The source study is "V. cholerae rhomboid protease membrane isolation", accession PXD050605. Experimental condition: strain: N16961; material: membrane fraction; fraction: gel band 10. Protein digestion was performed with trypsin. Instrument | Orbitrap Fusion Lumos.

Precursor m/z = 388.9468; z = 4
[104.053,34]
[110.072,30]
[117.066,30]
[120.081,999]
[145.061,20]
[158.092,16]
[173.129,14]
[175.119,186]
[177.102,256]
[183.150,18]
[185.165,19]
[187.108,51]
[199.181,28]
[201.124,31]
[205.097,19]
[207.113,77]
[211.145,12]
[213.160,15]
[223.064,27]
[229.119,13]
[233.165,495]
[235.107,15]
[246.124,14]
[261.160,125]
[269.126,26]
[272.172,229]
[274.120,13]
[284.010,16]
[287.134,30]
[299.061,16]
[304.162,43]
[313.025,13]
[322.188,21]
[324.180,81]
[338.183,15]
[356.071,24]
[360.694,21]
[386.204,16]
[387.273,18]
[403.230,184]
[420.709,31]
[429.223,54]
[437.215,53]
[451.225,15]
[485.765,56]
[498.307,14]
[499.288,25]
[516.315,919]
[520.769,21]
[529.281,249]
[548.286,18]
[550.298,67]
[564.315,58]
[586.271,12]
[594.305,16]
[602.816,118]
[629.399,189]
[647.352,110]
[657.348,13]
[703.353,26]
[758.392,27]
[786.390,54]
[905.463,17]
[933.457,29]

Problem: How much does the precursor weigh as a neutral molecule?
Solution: It is 1551.758 Da, since (m/z − 1.00728) × 4 gives that value.

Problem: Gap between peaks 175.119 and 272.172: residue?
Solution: The separation is 97.053, consistent with proline (P) at residue mass 97.053.

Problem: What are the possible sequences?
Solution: GFGSFSLHYREPR
ID confidence: firm

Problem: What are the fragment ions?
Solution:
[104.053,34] [?]
[110.072,30] [immonium H]
[117.066,30] [int(GS-CO)]
[120.081,999] [immonium F]
[145.061,20] [int(GS)]
[158.092,16] [y1-NH3]
[173.129,14] [int(SL-CO)]
[175.119,186] [y1]
[177.102,256] [a2]
[183.150,18] [?]
[185.165,19] [?]
[187.108,51] [?]
[199.181,28] [?]
[201.124,31] [int(SL)]
[205.097,19] [b2]
[207.113,77] [int(SF-CO)]
[211.145,12] [?]
[213.160,15] [?]
[223.064,27] [?]
[229.119,13] [?]
[233.165,495] [?]
[235.107,15] [int(SF)]
[246.124,14] [?]
[261.160,125] [?]
[269.126,26] [?]
[272.172,229] [y2]
[274.120,13] [?]
[284.010,16] [?]
[287.134,30] [?]
[299.061,16] [?]
[304.162,43] [?]
[313.025,13] [?]
[322.188,21] [?]
[324.180,81] [y7+++]
[338.183,15] [int(SLH)]
[356.071,24] [?]
[360.694,21] [y5++]
[386.204,16] [?]
[387.273,18] [?]
[403.230,184] [?]
[420.709,31] [y6-NH3++]
[429.223,54] [y6++]
[437.215,53] [?]
[451.225,15] [?]
[485.765,56] [y7++]
[498.307,14] [?]
[499.288,25] [?]
[516.315,919] [?]
[520.769,21] [y8-NH3++]
[529.281,249] [y8++]
[548.286,18] [?]
[550.298,67] [?]
[564.315,58] [?]
[586.271,12] [int(HYRE)]
[594.305,16] [y9-NH3++]
[602.816,118] [y9++]
[629.399,189] [?]
[647.352,110] [?]
[657.348,13] [?]
[703.353,26] [y5-NH3]
[758.392,27] [?]
[786.390,54] [?]
[905.463,17] [?]
[933.457,29] [?]

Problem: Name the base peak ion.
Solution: m/z 120.081 represents immonium F, namely the immonium ion of phenylalanine.

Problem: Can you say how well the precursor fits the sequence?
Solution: We calculate m/z 388.9468, so the error is -0.1 ppm.

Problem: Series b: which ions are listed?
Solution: b2.